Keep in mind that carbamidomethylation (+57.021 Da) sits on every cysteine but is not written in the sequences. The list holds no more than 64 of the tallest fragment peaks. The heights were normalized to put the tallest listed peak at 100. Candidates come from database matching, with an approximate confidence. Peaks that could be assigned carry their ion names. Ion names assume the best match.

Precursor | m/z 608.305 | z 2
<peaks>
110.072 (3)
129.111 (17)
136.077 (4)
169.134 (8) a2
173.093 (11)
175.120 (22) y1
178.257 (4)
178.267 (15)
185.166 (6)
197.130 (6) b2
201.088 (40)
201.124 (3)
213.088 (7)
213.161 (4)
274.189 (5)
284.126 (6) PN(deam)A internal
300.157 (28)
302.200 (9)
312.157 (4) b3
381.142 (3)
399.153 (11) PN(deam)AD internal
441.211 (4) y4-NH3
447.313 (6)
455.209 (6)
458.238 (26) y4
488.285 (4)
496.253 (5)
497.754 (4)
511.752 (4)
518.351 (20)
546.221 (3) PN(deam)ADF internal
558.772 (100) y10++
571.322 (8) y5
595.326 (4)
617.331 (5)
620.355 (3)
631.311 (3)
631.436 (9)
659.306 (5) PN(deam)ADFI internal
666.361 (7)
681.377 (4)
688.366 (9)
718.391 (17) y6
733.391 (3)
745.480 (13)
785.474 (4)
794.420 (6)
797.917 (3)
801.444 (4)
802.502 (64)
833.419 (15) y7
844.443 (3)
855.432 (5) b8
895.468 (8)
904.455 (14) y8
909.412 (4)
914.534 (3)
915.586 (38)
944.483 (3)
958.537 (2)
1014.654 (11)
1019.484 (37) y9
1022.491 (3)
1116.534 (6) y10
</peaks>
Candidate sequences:
1. VPN(deam)ADFIPADR | 0.99
Theoretical neutral mass: 1214.5932 Da
Explained intensity: 41%
Bonds covered: 9 of 10
Protein: phosphoserine transaminase (serC, Q2K4M5)
Organism: Rhizobium etli
Neutral mass: 1214.595 Da

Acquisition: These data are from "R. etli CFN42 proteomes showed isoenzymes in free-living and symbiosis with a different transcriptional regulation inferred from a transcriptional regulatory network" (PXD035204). Organism: Rhizobium etli CFN 42. Recorded for this sample: strain: CFN42; material: bacteroids from root nodules; setting: symbiosis with Phaseolus vulgaris; time: 18 days post-inoculation. Digestion: trypsin. Instrument: LTQ, HCD.